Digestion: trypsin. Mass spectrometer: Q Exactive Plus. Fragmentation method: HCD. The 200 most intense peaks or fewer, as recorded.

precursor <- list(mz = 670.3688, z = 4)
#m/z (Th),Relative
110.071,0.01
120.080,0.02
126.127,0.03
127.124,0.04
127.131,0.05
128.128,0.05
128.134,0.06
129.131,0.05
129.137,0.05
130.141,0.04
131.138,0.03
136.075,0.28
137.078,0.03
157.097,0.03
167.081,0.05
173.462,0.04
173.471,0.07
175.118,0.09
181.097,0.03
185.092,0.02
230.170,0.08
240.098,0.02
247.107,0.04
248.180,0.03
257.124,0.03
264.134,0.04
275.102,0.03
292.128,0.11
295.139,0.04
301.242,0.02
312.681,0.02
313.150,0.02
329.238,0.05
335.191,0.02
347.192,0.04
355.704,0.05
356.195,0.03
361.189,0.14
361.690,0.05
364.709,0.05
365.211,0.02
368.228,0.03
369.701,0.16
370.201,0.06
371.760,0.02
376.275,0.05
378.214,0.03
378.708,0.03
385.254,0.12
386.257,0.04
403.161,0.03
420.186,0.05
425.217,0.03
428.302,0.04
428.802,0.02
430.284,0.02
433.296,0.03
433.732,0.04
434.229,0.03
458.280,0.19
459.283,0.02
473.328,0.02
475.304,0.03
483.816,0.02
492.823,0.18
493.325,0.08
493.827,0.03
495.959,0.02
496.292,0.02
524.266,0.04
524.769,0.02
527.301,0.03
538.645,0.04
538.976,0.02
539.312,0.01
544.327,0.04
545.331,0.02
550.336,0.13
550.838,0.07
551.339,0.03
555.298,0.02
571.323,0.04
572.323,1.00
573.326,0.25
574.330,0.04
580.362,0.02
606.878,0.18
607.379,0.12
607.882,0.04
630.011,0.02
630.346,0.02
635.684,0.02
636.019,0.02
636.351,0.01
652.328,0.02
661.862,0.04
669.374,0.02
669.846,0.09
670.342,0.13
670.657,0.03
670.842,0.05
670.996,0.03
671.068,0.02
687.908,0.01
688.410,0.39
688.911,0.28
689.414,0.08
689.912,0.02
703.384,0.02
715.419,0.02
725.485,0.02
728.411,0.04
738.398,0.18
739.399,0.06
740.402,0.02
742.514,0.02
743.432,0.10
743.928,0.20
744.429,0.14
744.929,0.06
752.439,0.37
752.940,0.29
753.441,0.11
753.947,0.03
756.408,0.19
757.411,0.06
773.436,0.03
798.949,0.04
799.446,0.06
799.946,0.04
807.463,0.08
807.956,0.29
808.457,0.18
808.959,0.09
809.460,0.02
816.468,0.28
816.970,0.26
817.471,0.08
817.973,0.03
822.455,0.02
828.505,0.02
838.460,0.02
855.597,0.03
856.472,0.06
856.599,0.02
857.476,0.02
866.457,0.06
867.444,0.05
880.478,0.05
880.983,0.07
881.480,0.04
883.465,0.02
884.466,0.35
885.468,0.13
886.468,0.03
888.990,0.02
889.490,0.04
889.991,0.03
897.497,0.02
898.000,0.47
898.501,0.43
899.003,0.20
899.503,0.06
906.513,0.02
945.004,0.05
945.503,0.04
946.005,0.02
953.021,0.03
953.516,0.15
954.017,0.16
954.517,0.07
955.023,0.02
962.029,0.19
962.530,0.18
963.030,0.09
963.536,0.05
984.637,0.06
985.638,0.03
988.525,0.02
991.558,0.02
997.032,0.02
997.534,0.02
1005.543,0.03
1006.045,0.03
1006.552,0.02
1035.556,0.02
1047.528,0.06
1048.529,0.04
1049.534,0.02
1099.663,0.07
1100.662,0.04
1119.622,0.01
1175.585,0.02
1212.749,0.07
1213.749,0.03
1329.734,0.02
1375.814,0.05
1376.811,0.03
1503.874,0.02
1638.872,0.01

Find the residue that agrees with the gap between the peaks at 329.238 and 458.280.
gap=129.042; residue=glutamate (E); residue mass=129.043

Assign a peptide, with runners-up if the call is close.
1. [TMT6plex]-VENPSQYQQYLDELK[TMT6plex]PLR [almost certain, 99%]

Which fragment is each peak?
126.127 tag reporter | 127.124 tag reporter | 127.131 tag reporter | 128.128 tag reporter | 128.134 tag reporter | 129.131 tag reporter | 129.137 tag reporter | 130.141 tag reporter | 131.138 tag reporter | 136.075 Imm-Y | 137.078 Imm-Y M+1 | 157.097 internal PS-CO | 167.081 internal PS-H2O | 175.118 y1 | 185.092 internal PS | 230.170 whole tag | 257.124 internal QQ | 264.134 internal QY-CO | 292.128 internal QY | 295.139 internal PSQ-H2O | 301.242 a1 | 313.150 internal PSQ | 329.238 b1 | 368.228 y3-NH3 | 371.760 y4++ | 385.254 y3 | 386.257 y3 M+1 | 420.186 internal QYQ | 428.302 y5++ | 428.802 y5++ M+1 | 430.284 a2 | 458.280 b2 | 459.283 b2 M+1 | 483.816 y6-H2O++ | 492.823 y6++ | 493.325 y6++ M+1 | 493.827 y6++ M+2 | 544.327 a3 | 545.331 a3 M+1 | 550.336 y7++ | 550.838 y7++ M+1 | 551.339 y7++ M+2 | 555.298 b3-NH3 | 572.323 b3 | 573.326 b3 M+1 | 574.330 b3 M+2 | 606.878 y8++ | 607.379 y8++ M+1 | 607.882 y8++ M+2 | 688.410 y9++ | 688.911 y9++ M+1 | 689.414 y9++ M+2 | 689.912 y9++ M+3 | 715.419 internal DELK[TMT6plex] | 725.485 y4-NH3 | 728.411 a5 | 738.398 b5-H2O | 739.399 b5-H2O M+1 | 740.402 b5-H2O M+2 | 742.514 y4 | 743.432 y10-H2O++ | 743.928 y10-NH3++ | 744.429 y10-NH3++ M+1 | 744.929 y10-NH3++ M+2 | 752.439 y10++ | 752.940 y10++ M+1 | 753.441 y10++ M+2 | 753.947 y10++ M+3 | 756.408 b5 | 757.411 b5 M+1 | 807.463 y11-H2O++ | 807.956 y11-NH3++ | 808.457 y11-NH3++ M+1 | 808.959 y11-NH3++ M+2 | 809.460 y11-NH3++ M+3 | 816.468 y11++ | 816.970 y11++ M+1 | 817.471 y11++ M+2 | 817.973 y11++ M+3 | 855.597 y5 | 856.472 a6 | 856.599 y5 M+1 | 857.476 a6 M+1 | 866.457 b6-H2O | 867.444 b6-NH3 | 884.466 b6 | 885.468 b6 M+1 | 886.468 b6 M+2 | 888.990 y12-H2O++ | 889.490 y12-NH3++ | 889.991 y12-NH3++ M+1 | 898.000 y12++ | 898.501 y12++ M+1 | 899.003 y12++ M+2 | 899.503 y12++ M+3 | 953.021 y13-H2O++ | 953.516 y13-NH3++ | 954.017 y13-NH3++ M+1 | 954.517 y13-NH3++ M+2 | 955.023 y13-NH3++ M+3 | 962.029 y13++ | 962.530 y13++ M+1 | 963.030 y13++ M+2 | 963.536 y13++ M+3 | 984.637 y6 | 985.638 y6 M+1 | 997.032 y14-NH3++ | 997.534 y14-NH3++ M+1 | 1005.543 y14++ | 1006.045 y14++ M+1 | 1006.552 y14++ M+2 | 1047.528 b7 | 1048.529 b7 M+1 | 1049.534 b7 M+2 | 1099.663 y7 | 1100.662 y7 M+1 | 1175.585 b8 | 1212.749 y8 | 1213.749 y8 M+1 | 1375.814 y9 | 1376.811 y9 M+1 | 1503.874 y10

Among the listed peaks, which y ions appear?
y1, y3, y4, y5, y6, y7, y8, y9, y10, y11, y12, y13 and y14.

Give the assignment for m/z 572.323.
mz=572.323; ion=b3; description=the first 3 residues (VEN), charge 1+

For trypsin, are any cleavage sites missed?
No site was missed.

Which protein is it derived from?
Cytochrome c oxidase subunit 6, mitochondrial (CTHT_0028390, G0S7J7, Chaetomium thermophilum), residues 120 to 137.